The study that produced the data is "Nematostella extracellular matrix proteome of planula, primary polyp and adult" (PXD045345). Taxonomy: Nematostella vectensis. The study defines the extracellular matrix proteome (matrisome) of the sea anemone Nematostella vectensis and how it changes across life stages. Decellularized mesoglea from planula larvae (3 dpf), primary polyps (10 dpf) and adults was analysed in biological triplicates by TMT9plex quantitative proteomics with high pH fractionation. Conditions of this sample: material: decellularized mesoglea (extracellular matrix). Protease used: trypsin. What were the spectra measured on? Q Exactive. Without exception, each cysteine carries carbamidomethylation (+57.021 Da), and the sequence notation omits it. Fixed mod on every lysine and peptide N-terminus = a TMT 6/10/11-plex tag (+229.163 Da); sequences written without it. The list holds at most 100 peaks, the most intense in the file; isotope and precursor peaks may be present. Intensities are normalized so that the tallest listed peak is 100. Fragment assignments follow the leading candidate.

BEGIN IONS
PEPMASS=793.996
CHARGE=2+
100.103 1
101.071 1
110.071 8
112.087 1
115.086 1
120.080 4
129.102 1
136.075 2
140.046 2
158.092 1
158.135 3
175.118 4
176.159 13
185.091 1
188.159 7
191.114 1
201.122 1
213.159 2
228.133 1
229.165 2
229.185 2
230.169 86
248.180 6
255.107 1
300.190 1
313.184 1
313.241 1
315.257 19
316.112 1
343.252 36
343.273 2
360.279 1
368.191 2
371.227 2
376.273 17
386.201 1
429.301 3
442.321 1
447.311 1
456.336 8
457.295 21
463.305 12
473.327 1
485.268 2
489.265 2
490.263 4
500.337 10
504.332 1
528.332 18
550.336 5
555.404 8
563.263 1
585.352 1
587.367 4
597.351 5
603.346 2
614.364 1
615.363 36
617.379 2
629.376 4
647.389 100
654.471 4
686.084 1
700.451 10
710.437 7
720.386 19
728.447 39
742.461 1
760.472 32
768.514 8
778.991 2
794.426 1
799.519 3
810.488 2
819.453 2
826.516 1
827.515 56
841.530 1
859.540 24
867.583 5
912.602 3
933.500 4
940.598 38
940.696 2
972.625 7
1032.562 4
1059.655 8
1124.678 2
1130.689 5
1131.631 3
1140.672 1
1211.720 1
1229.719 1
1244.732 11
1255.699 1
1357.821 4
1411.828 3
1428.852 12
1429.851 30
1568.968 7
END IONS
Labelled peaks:
ion	m/z
y1 +K	376.273
y2 +S	463.305
y3 +S	550.336
y4 +P	647.389
y5 +L	760.472
y6 +V	859.540
y7 +I	972.625
y8 +S	1059.655
y9 +A	1130.689
y10 +N	1244.732
b1 +L	343.252
b2 +N	457.295
b3 +A	528.332
b4 +S	615.363
b5 +I	728.447
b6 +V	827.515
b7 +L	940.598
b9 +PS	1124.678
b10 +S	1211.720
y4-H2O	629.376
y5-H2O	742.461
y6-H2O	841.530
y10-NH3++	614.364
b4-H2O	597.351
b5-H2O	710.437
b6-NH3	810.488
a1	315.257
a2	429.301
a3	500.337
a4	587.367
a5	700.451
a6	799.519
a7	912.602
PS internal	185.091
SI internal	201.122
IV internal	213.159
SIV internal	300.190
ASIV internal	371.227
NASI internal	386.201
tag ion	230.169
Shortlist:
* LNASIVLPSSK | 0.99
Elemental formula: C66[13C]8H129N15[15N]2O20
Calculated monoisotopic mass: 1585.9809 Da
Explained intensity: 74%
Backbone bonds with an ion: 10 of 10
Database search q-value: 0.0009
Organism: Nematostella vectensis
Measured neutral mass: 1585.977 Da
Residues whose order the peaks leave open: none